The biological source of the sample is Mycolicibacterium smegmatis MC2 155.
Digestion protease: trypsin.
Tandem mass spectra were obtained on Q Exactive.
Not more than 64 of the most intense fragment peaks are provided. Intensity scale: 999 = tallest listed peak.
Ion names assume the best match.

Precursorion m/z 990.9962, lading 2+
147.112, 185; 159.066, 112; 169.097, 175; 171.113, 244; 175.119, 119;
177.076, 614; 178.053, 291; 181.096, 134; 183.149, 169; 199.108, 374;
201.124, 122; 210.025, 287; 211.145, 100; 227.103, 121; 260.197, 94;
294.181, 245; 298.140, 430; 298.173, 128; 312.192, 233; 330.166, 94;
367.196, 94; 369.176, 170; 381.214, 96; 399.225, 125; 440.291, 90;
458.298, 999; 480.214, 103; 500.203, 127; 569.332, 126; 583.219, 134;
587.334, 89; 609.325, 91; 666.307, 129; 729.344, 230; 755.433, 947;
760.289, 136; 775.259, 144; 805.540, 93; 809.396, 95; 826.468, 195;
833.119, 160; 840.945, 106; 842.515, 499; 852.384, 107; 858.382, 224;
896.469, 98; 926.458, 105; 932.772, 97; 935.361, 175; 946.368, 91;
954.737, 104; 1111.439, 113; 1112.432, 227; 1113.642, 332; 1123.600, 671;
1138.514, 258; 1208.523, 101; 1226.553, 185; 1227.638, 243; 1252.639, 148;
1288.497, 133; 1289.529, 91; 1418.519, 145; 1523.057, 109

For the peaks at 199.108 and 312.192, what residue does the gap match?
The gap comes to 113.084. The residue that fits is leucine or isoleucine (L/I), residue mass 113.084.

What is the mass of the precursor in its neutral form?
That works out to 1979.978 Da: (m/z − 1.00728) × 2.

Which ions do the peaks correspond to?
y1 147.112; y2 260.197; y4 458.298; y5 587.334; y7 755.433; y8 826.468; y11 1123.600; y12 1252.639; b2 199.108; b3 312.192; b4 399.225; b7 729.344; b8 858.382; b12 1226.553; y4-H2O 440.291; y5-H2O 569.332; b2-H2O 181.096; b3-H2O 294.181; b4-H2O 381.214; a2 171.113; int(AP) 169.097; int(PL-CO) 183.149; int(LS) 201.124; int(PL) 211.145; int(EP) 227.103; int(PEA) 298.140; int(PEAA) 369.176; int(PAEPTL) 609.325

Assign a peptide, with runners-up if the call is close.
TPLSSQDEPEAAPAEPTLK (confidence 99%)

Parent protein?
Lipoprotein lprQ (MSMEI_0907, I7FXB2), residues 47 to 65.